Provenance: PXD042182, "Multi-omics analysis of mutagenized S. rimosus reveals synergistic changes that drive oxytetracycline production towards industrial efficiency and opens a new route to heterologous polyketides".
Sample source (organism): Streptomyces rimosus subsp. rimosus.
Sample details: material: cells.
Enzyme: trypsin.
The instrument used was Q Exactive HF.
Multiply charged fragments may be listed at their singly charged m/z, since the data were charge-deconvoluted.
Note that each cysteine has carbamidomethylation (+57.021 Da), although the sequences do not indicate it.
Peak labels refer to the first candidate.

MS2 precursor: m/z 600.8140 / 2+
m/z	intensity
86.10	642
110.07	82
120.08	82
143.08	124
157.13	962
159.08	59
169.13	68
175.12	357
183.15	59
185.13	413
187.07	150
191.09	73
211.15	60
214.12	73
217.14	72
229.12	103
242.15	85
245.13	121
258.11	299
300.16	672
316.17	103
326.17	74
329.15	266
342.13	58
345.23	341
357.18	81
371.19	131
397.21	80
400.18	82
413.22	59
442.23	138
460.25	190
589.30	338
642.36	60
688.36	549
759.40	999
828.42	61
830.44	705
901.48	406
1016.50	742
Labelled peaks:
m/z 86.10: imm. L/I
m/z 143.08: internal AA
m/z 157.13: a2
m/z 159.08: internal DA-CO
m/z 175.12: y1
m/z 185.13: b2
m/z 187.07: internal DA
m/z 214.12: internal AAA
m/z 229.12: internal LD
m/z 242.15: internal AAV
m/z 258.11: internal DAA
m/z 300.16: b3
m/z 329.15: internal DAAA
m/z 345.23: y3
m/z 371.19: b4
m/z 442.23: b5
m/z 460.25: y4
m/z 589.30: y5
m/z 688.36: y6
m/z 759.40: y7
m/z 830.44: y8
m/z 901.48: y9
m/z 1016.50: y10
Matches:
1. ALDAAAVEDAVR | 99%
Modified residues: none
Calculated monoisotopic mass: 1199.6146 Da
Error: -1.0 ppm
Backbone bonds with an ion: 9 of 11
Protein: inositol-phosphate phosphatase (suhB1, A0ABY3YVV2)
Position in protein: 30-41